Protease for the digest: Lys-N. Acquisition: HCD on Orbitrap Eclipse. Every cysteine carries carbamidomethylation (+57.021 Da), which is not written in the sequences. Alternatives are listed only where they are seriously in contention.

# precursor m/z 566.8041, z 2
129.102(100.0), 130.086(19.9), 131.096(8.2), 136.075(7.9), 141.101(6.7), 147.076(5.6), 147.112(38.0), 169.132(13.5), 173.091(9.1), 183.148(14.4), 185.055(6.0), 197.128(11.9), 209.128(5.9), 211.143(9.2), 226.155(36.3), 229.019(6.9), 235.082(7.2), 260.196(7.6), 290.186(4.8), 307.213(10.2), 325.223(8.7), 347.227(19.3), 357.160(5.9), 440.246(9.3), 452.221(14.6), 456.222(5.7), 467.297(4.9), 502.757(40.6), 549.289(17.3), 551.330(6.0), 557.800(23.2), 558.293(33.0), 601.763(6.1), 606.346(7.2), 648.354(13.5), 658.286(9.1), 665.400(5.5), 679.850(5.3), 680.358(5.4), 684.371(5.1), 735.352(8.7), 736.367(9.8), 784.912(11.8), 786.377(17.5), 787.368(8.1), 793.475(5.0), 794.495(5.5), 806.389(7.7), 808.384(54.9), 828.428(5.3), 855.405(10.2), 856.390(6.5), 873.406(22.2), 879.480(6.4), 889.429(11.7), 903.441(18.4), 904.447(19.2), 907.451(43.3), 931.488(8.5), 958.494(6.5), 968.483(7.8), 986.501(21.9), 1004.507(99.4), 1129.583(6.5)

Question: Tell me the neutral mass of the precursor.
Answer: 1131.594 Da. Working: subtract the proton mass 1.00728 from the m/z, then multiply by 2.

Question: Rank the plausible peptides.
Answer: KPVCVSDSLK
Probability correct: 99%

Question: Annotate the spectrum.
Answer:
129.102: y1-H2O+
1004.507: y9+
808.384: y7+
907.451: y8+
502.757: y9++
147.112: y1+
226.155: b2+
558.293: prec-NH3++
557.800: prec-H2O++
873.406: b8+
986.501: b9+
130.086: y1-NH3+
347.227: y3+
786.377: b7+
549.289: y5+
169.132: PV-CO internal
648.354: y6+
197.128: PV internal
855.405: b8-H2O+
307.213: b3-H2O+
658.286: PVCVSD internal
325.223: b3+
968.483: b9-H2O+
260.196: y2+
856.390: b8-NH3+
357.160: PVC internal
209.128: b2-NH3+

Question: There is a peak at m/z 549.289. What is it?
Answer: m/z 549.289: y5+, the last 5 residues (SDSLK), charge 1+.

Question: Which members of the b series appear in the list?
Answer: b2, b3, b7, b8 and b9.